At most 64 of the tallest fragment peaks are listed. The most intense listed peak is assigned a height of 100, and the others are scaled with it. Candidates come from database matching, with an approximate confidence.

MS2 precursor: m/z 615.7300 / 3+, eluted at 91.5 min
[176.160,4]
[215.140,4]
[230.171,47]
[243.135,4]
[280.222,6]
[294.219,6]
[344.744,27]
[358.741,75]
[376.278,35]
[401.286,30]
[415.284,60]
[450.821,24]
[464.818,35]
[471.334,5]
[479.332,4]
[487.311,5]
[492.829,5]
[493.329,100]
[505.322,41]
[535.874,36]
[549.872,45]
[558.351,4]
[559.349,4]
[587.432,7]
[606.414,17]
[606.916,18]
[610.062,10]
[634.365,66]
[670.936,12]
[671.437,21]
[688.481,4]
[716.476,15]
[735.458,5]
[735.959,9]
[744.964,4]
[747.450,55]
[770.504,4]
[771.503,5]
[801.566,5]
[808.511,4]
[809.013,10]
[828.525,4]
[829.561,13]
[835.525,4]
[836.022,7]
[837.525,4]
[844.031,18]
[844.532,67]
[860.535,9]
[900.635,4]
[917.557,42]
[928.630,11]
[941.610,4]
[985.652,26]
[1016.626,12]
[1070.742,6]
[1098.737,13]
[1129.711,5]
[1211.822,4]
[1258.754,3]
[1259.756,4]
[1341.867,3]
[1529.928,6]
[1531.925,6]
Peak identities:
- 215.140: EL-CO internal
- 230.171: whole tag
- 243.135: EL internal
- 294.219: b1 2+
- 358.741: b2 2+
- 376.278: y1
- 415.284: b3 2+
- 464.818: b4 2+
- 487.311: y2-H2O
- 493.329: b5 2+
- 505.322: y2
- 549.872: b6 2+
- 587.432: b1
- 606.414: b7 2+
- 606.916: b7 2+ 13C
- 610.062: precursor-NH3 3+
- 634.365: y3
- 670.936: b8 2+
- 688.481: a2
- 716.476: b2
- 735.458: b9 2+
- 747.450: y4
- 801.566: a3
- 829.561: b3
- 860.535: y5
- 900.635: a4
- 917.557: y6
- 928.630: b4
- 985.652: b5
- 1016.626: y7
- 1070.742: a6
- 1098.737: b6
- 1129.711: y8
- 1211.822: b7
- 1258.754: y9
- 1259.756: y9 13C
Candidate: [TMT6plex]-K[TMT6plex]ELVGIIEEK[TMT6plex]
ID confidence: 99%
Calculated mass: 1844.1591 Da
Mass error: +4.9 ppm
Intensity explained: 71%
Backbone bonds with an ion: 9 of 9
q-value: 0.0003
Protein: Rhamnan synthesis F (Dhaf_4462, B8FVR3)
Location: 328-337
Protein's organism: Desulfitobacterium hafniense
Neutral mass: 1844.168 Da

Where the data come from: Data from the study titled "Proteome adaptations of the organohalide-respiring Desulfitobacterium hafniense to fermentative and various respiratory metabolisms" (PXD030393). Derived from Desulfitobacterium hafniense DCB-2. Sample conditions: strain: DCB-2; material: cells; extract: OFF-Gel peptide fraction; fraction: 03. Cleavage enzyme: trypsin. Run on Orbitrap Fusion Lumos, fragmented with HCD.